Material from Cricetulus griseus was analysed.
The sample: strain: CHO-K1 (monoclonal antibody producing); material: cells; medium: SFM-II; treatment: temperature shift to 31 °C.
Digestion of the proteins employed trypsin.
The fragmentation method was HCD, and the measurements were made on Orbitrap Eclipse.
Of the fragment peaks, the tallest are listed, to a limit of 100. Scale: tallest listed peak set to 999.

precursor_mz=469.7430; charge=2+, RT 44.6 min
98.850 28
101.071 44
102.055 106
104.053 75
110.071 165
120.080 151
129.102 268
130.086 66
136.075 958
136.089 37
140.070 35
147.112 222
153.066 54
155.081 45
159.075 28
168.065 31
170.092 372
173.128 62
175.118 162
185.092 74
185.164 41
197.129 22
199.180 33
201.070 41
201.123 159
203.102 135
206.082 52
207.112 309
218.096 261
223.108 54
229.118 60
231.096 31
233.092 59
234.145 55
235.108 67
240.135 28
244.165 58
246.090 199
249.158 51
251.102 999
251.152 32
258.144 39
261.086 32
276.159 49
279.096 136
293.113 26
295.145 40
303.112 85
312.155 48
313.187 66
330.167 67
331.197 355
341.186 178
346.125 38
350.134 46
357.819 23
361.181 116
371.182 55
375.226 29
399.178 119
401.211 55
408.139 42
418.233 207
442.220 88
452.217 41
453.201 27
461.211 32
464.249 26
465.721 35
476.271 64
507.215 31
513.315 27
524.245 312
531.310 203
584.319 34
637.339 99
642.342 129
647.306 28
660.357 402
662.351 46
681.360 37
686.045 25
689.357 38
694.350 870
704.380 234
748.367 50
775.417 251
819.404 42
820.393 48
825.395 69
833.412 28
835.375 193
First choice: YADLTVEK, probability 99%
Mods: none | Molecular formula: C42H67N9O15 | Calculated mass: 937.4757 Da | Mass error: -4.5 ppm | Intensity explained: 25% | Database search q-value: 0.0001 | Precursor neutral mass: 937.471 Da
Matched peaks: {"102.055": "Imm-E", "129.102": "y1-H2O", "130.086": "y1-NH3", "136.075": "Imm-Y", "147.112": "y1", "207.112": "a2", "235.108": "b2", "258.144": "y2-H2O", "276.159": "y2", "312.155": "DLT-H2O internal", "330.167": "DLT internal", "350.134": "b3", "375.226": "y3", "476.271": "y4", "704.380": "y6", "775.417": "y7"}
Likely also present: DYELSPSK (2+, m/z 469.73): y2 234.145, b2 279.096, y3 331.197, b3 408.139, y5 531.310, y6 660.357